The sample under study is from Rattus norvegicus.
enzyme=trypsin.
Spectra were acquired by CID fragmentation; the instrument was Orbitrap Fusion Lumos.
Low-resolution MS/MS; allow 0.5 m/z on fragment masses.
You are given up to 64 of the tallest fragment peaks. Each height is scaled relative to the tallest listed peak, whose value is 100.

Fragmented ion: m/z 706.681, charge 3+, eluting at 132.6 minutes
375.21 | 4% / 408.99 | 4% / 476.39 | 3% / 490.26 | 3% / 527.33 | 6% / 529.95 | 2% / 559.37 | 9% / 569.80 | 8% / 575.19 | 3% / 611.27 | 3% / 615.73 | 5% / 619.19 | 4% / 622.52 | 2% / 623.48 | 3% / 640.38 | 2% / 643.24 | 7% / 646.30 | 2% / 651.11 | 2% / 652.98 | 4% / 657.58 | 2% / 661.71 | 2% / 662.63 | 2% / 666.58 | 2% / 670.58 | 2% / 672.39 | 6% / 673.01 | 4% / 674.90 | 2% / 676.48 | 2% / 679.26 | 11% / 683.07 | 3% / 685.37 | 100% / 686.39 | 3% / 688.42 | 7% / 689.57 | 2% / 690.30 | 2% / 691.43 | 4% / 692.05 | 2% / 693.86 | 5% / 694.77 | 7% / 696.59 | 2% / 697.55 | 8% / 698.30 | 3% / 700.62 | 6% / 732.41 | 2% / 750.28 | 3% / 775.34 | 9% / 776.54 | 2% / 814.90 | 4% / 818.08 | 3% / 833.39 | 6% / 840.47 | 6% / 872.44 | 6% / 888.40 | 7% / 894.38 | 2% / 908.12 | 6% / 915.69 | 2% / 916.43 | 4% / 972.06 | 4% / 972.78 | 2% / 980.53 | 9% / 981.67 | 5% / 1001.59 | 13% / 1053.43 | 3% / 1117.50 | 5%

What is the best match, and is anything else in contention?
(tmt)-TSQNDLLHM(ox)TLEDAER
P(correct): 0.99

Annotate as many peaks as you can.
375.21 -> y3+, 490.26 -> y4+, 559.37 -> y9++, 569.80 -> b8++, 619.19 -> y5+, 672.39 -> y11++, 693.86 -> b10++, 732.41 -> y6+, 775.34 -> b5+, 814.90 -> b12++, 833.39 -> y7+, 872.44 -> b13++, 888.40 -> b6+, 980.53 -> y8+, 981.67 -> y8+ iso1, 1001.59 -> b7+, 1117.50 -> y9+

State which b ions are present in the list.
b5, b6, b7, b8, b10, b12 and b13.

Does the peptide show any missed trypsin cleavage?
None present.

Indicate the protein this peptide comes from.
Kynurenine formamidase (Afmid, M0RC77), residues 204 to 219.

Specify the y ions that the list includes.
y3, y4, y5, y6, y7, y8, y9 and y11.